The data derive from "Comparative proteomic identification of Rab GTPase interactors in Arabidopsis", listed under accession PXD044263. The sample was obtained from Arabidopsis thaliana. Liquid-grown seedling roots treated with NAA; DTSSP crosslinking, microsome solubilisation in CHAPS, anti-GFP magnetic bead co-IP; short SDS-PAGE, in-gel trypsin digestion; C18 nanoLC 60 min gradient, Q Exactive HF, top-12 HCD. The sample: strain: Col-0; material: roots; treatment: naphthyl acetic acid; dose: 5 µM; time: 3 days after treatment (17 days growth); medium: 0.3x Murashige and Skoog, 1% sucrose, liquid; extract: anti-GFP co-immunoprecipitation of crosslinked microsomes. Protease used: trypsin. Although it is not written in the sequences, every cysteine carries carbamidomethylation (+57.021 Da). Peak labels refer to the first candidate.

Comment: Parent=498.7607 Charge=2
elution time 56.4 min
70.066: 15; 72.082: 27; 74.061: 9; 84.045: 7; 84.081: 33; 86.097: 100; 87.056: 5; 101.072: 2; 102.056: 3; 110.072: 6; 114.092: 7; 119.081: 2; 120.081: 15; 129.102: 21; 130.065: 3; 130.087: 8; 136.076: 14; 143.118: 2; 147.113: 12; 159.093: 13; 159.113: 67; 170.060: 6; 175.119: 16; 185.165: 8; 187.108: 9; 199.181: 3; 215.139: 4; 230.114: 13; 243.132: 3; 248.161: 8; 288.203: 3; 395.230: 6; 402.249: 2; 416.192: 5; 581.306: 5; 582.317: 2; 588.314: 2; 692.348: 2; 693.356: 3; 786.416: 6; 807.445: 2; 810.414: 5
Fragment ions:
- y1, 147.11
- y2, 248.16
- y3, 395.23
- y4, 581.31
- y6, 810.41
- b2, 187.11
- y1-H2O, 129.10
- y1-NH3, 130.09
- a2, 159.11
- int. TQW, 416.19
- imm. V, 72.08
- imm. T, 74.06
- imm. Q-NH3, 84.05
- imm. K-NH3, 84.08
- imm. Q, 101.07
- imm. F, 120.08
- imm. W, 159.09
Peptide: SVTQWFTK
Certainty: confident, 99%
Chemical formula: C47H69N11O13
Mass error: -0.8 ppm
Matched intensity: 52%
Bonds covered: 5 of 7
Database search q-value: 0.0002